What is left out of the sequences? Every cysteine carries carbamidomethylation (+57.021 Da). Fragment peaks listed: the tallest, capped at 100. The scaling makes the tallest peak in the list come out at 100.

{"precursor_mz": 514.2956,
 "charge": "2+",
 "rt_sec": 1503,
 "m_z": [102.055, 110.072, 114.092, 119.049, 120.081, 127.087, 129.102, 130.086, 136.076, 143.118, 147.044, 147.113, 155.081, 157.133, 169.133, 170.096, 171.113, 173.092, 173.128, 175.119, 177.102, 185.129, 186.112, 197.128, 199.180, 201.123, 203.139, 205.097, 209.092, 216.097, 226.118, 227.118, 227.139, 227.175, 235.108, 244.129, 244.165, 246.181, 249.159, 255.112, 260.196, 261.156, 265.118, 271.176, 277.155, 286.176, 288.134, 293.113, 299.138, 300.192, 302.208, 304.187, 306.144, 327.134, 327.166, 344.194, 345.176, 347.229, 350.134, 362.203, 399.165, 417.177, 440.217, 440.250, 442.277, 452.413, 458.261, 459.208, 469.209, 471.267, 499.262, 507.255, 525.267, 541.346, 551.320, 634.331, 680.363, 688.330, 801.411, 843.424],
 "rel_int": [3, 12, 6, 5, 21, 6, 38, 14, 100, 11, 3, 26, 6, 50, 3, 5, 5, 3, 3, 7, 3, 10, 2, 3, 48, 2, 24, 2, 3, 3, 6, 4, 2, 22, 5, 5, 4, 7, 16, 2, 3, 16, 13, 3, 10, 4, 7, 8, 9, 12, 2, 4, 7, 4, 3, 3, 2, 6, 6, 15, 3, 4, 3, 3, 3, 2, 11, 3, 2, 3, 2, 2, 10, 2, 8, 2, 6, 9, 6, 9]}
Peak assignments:
136.076 Y immonium
199.180 a2
129.102 y1-H2O
147.113 y1
227.175 b2
261.156 y2
362.203 y3
130.086 y1-NH3
525.267 y4
688.330 y5
801.411 y6
244.129 y2-NH3
344.194 y3-H2O
440.217 internal-IYY
507.255 y4-H2O
345.176 y3-NH3
Ranking:
- LLIYYTNK	99%
Modified residues: none | Formula: C50H78N10O13 | Monoisotopic mass: 1026.5750 Da | Precursor mass error: +1.6 ppm | Explained intensity: 44% | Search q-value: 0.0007 | Order taken from the database: none

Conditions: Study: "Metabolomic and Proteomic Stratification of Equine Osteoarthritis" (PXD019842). Organism(s): Equus caballus. Proteolysis was carried out with trypsin. Recorded on Q Exactive.